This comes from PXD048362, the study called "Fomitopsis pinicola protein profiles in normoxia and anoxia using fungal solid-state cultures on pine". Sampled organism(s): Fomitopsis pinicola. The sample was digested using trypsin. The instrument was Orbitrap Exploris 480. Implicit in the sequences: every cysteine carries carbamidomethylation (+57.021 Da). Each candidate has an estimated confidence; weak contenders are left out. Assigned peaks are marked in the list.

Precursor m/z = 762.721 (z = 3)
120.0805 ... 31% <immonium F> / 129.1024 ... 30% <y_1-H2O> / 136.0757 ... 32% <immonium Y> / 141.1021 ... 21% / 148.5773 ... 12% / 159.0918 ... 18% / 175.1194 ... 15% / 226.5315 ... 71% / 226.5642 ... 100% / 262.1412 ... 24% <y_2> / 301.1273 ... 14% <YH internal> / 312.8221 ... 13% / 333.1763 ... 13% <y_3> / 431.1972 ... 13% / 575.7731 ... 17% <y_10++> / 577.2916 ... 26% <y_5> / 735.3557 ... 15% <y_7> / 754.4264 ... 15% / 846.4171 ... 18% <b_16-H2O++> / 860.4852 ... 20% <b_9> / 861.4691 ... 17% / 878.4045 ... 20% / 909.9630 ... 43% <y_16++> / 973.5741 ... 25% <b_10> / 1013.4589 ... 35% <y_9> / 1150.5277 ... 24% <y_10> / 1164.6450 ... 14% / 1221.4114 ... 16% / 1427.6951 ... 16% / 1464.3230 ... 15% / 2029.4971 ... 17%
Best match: PPATTPPVVLYHYDASPFADK
Match confidence: high, 90%
Elemental formula: C108H156N24O31; Monoisotopic mass: 2285.1368 Da; Explained intensity: 48%; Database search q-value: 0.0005; Protein: GST N-terminal domain-containing protein (FOMPIDRAFT_1035256, S8FZQ2); Protein positions: 2-22